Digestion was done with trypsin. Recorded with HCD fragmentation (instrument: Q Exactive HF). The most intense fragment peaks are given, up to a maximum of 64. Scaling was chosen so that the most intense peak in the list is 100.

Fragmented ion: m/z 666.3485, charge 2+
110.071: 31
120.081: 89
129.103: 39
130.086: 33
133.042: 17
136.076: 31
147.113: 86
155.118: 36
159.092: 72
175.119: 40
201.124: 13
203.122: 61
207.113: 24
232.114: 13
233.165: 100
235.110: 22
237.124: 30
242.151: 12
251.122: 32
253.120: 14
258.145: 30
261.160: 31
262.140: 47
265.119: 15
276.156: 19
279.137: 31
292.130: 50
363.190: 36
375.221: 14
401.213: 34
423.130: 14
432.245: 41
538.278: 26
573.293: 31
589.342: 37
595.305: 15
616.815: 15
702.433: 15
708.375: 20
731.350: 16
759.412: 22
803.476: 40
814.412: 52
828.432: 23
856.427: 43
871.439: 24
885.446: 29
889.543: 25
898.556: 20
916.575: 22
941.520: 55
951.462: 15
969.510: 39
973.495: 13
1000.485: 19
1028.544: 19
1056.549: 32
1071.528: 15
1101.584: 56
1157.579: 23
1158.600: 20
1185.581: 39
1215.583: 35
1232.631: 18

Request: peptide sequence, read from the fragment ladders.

The 2+ precursor ion, m/z 666.3485, has neutral mass 1330.682 Da.

y ladder from the C-terminus, baseline water + proton = 19.018:
y1 147.113: +128.095 = K
y2 276.156: +129.043 = E
y3 363.190: +87.034 = S
y 759.412: +396.222 = an unread stretch
y 1101.584: +342.172 = possibly R + W
y 1232.631: +131.047 = M
Whole peptide (MH+) minus the last y ion: 99.06 = V

The b series is read from the N-terminus and starts from a proton (1.007):
b 573.293: +572.286 = an unread stretch
b 856.427: +283.134 = possibly P + W
b 969.510: +113.083 = L/I
b 1056.549: +87.039 = S
b 1185.581: +129.032 = E
Interval from the last b ion to the full peptide (MH+ less H2O): 128.10 = K

That gives VM[342.172][283.134]LSEK; these steps do not settle the rest. Any L could be I.

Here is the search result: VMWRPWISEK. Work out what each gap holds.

Gap 342.172 -> WR (342.180)
Gap 283.134 -> PW (283.132)
Its calculated mass is 1330.686 Da, and the precursor gives 1330.682.

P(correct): 99%
Explained peaks: 129.10 y1-H2O; 130.09 y1-NH3; 147.11 y1; 159.09 immonium W; 203.12 a2; 258.15 y2-H2O; 276.16 y2; 363.19 y3; 573.29 b4; 616.82 y9^2; 759.41 y6; 828.43 a6; 856.43 b6; 941.52 a7; 969.51 b7; 1028.54 a8; 1056.55 b8; 1101.58 y8; 1185.58 b9; 1215.58 y9-NH3; 1232.63 y9